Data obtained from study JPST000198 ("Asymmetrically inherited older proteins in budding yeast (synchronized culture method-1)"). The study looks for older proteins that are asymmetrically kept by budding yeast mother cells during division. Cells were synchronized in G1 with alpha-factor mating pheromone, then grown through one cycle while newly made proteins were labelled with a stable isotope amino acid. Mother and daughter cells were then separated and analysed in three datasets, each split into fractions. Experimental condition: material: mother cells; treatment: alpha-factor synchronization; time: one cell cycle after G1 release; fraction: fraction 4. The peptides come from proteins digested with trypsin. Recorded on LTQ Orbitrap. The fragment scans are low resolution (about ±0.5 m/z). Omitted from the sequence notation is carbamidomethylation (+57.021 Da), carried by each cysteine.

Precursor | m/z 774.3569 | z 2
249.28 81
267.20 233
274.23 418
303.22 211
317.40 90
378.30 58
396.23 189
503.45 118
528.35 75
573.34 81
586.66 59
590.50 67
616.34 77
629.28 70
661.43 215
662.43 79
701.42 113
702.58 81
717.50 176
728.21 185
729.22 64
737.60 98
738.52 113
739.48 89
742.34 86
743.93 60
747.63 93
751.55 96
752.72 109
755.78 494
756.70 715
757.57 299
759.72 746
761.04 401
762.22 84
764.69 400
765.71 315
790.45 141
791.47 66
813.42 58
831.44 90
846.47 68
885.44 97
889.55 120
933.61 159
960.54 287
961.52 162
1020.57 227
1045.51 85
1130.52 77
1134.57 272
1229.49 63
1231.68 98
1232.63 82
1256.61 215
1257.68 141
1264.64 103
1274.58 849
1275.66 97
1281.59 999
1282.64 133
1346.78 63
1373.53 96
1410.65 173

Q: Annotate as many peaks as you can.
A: 274.23 is y(2) +VR; 503.45 is y(4) +ND; 616.34 is y(5) +L; 717.50 is y(6) +T; 846.47 is y(7) +E; 933.61 is y(8) +S; 1020.57 is y(9) +S; 1134.57 is y(10) +N; 1281.59 is y(11) +F; 1410.65 is y(12) +E; 267.20 is b(2) +HE; 528.35 is b(4) +FN; 831.44 is b(7) +SSE; 1045.51 is b(9) +TL; 1274.58 is b(11) +ND; 1373.53 is b(12) +V; 1264.64 is y(11)-NH3; 249.28 is b(2)-H2O; 396.23 is b(3)-H2O; 813.42 is b(7)-H2O; 1256.61 is b(11)-H2O; 1257.68 is b(11)-H2O iso1; 1275.66 is b(11) iso1; 1282.64 is y(11) iso1

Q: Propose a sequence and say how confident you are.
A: HEFNSSETLNDVR
Match confidence: 99%

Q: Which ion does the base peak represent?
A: It is y(11) at m/z 1281.59: the last 11 residues (FNSSETLNDVR), charge 1+.

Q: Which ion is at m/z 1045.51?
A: m/z 1045.51 is b(9): the first 9 residues (HEFNSSETL), charge 1+.

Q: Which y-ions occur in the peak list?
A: y2, y4, y5, y6, y7, y8, y9, y10, y11 and y12.

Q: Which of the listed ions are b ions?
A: b2, b4, b7, b9, b11 and b12.